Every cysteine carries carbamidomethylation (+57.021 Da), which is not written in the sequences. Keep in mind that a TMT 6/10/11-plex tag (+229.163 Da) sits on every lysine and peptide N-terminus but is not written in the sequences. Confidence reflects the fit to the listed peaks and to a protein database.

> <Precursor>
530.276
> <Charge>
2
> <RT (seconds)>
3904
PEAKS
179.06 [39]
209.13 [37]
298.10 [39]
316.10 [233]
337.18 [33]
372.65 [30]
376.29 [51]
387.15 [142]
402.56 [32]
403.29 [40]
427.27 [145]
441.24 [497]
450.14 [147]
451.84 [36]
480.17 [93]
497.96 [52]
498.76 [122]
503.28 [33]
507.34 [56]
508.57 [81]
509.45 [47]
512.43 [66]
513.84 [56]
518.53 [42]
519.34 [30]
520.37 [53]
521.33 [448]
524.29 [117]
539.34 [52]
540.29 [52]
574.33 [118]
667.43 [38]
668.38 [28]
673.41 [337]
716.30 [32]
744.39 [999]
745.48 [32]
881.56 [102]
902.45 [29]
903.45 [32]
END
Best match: TATAVAHC
Estimated probability: 99%
PTMs: only the fixed ones; Formula: C41[13C]4H75N12[15N]O14S; Calculated monoisotopic mass: 1058.5382 Da; Backbone bonds with an ion: 5 of 7; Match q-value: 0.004; Measured neutral mass: 1058.537 Da; Residues the ladder does not order: T1-T3
Peak assignments:
y1: 179.06
y2: 316.10
y3: 387.15
b3: 503.28
b4: 574.33
b5: 673.41
b6: 744.39
b7: 881.56
b7^2: 441.24
y2-H2O: 298.10
prec-H2O^2: 521.33
b6 iso1: 745.48

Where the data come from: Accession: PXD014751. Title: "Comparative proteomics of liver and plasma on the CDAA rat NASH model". The sample was sourced from Rattus norvegicus. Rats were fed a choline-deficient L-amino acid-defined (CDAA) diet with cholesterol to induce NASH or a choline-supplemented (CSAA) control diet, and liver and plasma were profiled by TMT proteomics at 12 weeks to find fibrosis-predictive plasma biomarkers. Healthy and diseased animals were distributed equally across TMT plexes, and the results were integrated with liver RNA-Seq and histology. The sample: strain: Han Wistar (RjHan:WI); time: 12 weeks on diet; diet: CDAA and CSAA animals mixed in one TMT plex. The protein sample was treated with trypsin for digestion. Instrument: Orbitrap Fusion Lumos; fragmentation: CID. Fragment masses are of low resolution, good to about 0.5 m/z.